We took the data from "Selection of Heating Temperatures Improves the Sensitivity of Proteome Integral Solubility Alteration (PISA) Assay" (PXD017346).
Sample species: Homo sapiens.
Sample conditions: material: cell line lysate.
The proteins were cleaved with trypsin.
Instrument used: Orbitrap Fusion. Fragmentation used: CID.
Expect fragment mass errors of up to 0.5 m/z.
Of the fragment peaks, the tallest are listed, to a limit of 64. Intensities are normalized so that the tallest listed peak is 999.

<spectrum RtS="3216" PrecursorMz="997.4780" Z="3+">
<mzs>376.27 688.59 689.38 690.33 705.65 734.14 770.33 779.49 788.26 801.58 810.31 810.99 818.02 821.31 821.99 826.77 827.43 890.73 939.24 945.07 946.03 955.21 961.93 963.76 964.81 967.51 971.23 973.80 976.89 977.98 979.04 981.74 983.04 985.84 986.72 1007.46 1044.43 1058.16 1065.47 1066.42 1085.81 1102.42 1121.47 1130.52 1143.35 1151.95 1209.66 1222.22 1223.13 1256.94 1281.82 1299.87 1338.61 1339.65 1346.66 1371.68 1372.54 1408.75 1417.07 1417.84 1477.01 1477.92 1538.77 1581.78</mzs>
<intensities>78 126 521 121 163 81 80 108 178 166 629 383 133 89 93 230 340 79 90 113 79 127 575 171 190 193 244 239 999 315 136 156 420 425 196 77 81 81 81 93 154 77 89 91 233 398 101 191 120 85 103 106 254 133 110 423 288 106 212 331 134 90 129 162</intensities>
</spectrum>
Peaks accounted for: y1 (376.27), b5 (689.38), b5 13C (690.33), y5 (734.14), b6-H2O (770.33), b6 (788.26), y13 2+ (810.31), b15-H2O 2+ (818.02), y6 (821.31), b15 2+ (826.77), b17 2+ (963.76), y16 2+ (973.80), b9 (1044.43), y8 (1065.47), y18 2+ (1066.42), b19 2+ (1085.81), y19 2+ (1102.42), y20 2+ (1151.95), b22 2+ (1222.22), y10 (1338.61), y10 13C (1339.65), b12 (1371.68), b12 13C (1372.54)
Candidate: [TMT6plex]-AEGSDVANAVLDGADC[Carbamidomethyl]IMLSGETAK[TMT6plex], carrying a calcium ion in place of two protons (+37.947 Da) at an undetermined site 90%
Protein match: Pyruvate kinase PKM (PKM, P14618)
Location: 343-367
Taxon: Homo sapiens
Neutral mass: 2989.412 Da